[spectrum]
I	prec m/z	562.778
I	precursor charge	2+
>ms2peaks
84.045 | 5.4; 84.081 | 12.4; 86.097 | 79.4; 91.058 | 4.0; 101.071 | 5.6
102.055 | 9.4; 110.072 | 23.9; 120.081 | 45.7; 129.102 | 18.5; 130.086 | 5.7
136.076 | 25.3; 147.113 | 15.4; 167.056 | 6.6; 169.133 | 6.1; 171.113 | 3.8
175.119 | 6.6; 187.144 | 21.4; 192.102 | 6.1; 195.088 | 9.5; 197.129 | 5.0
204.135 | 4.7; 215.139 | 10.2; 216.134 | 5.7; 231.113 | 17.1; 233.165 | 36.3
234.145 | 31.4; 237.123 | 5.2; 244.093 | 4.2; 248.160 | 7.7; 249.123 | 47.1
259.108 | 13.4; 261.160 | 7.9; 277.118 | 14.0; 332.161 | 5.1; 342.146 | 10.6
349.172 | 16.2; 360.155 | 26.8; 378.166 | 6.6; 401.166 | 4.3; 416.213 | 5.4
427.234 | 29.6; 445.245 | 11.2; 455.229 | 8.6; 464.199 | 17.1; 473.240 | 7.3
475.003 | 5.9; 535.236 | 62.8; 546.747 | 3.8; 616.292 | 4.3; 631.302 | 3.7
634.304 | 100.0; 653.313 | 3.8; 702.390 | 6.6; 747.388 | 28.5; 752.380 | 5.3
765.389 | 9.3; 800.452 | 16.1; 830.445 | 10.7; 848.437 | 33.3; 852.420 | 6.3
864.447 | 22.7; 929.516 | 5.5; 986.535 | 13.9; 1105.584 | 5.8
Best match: EFTIVADDSK (confidence 99%)
Modified residues: none; Explained intensity: 64%; Neutral mass: 1123.541 Da; Order not shown by the fragments: E1-F2
Assigned peaks:
84.045	E-H2O immonium
84.081	K-NH3 immonium
86.097	L/I immonium
102.055	a1
120.081	F immonium
129.102	y1-H2O
130.086	y1-NH3
147.113	y1
171.113	int VA
187.144	int TI-CO
197.129	int TI-H2O
215.139	int TI
216.134	y2-H2O
234.145	y2
249.123	a2
259.108	b2-H2O
277.118	b2
349.172	y3
360.155	b3-H2O
378.166	b3
401.166	int VADD
464.199	y4
473.240	b4-H2O
535.236	y5
616.292	y6-H2O
634.304	y6
747.388	y7
848.437	y8

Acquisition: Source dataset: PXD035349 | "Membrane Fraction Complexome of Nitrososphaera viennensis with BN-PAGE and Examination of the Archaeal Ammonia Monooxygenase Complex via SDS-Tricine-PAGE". Derived from Nitrososphaera viennensis EN76. Protease for the digest: trypsin. The data come from Q Exactive HF. The peak lists were processed by MaxQuant, which moves fragments of known charge to their 1+ m/z.